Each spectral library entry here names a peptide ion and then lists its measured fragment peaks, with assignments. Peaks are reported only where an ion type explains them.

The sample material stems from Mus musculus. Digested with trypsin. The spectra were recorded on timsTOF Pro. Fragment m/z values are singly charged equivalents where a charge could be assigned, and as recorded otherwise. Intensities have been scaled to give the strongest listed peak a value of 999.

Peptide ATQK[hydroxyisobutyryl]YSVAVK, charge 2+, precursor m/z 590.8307
  317.215/45 "y3+"
  416.282/10 "y4+"
  503.318/58 "y5+"
  515.282/23 "b4+"
  666.380/272 "y6+"
  765.377/12 "b6+"
  880.514/220 "y7+"
  1008.576/196 "y8+"
  1016.538/28 "b9-H2O+"
  1109.625/72 "y9+"
  1180.656/999 "prec+"
Confidence in the match: good